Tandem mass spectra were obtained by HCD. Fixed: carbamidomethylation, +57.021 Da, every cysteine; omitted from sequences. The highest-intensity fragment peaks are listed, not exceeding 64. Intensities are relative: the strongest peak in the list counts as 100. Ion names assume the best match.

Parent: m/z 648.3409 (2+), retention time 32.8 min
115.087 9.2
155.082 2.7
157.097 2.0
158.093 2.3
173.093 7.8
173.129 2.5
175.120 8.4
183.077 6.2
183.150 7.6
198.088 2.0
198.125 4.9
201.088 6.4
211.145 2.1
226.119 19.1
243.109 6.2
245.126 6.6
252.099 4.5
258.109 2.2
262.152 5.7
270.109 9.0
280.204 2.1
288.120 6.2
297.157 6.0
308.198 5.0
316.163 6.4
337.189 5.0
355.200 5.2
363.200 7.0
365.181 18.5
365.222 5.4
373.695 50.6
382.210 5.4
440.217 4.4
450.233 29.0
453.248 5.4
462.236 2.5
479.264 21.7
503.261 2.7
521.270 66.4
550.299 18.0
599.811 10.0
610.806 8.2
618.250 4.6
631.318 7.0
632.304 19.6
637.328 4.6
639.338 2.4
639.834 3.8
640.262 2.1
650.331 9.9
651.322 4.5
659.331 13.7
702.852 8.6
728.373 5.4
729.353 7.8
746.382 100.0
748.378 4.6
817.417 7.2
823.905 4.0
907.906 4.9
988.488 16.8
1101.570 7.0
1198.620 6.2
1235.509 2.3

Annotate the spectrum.
175.12 [y1]; 262.15 [y2]; 363.20 [y3]; 450.23 [y4]; 521.27 [y5]; 746.38 [y7]; 373.70 [y7(2+)]; 817.42 [y8]; 988.49 [y10]; 1101.57 [y11]; 1198.62 [y12]; 599.81 [y12(2+)]; 308.20 [b3]; 365.22 [b4]; 479.26 [b5]; 550.30 [b6]; 158.09 [y1-17]; 245.13 [y2-17]; 503.26 [y5-18]; 631.32 [y6-18]; 632.30 [y6-17]; 316.16 [y6-18(2+)]; 728.37 [y7-18]; 729.35 [y7-17]; 365.18 [y7-17(2+)]; 462.24 [b5-17]; 280.20 [a3]; 639.34 [precursor-18(2+)]; 639.83 [precursor-17(2+)]; 183.15 [PL-28 internal]; 198.13 [PQ-28 internal]; 211.15 [PL internal]; 226.12 [PQ internal]; 243.11 [GNA internal]; 297.16 [APQ internal]; 382.21 [PLGN internal]; 453.25 [PLGNA internal]

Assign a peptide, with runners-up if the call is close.
* PPLGNAPQASTSR: confident, 99%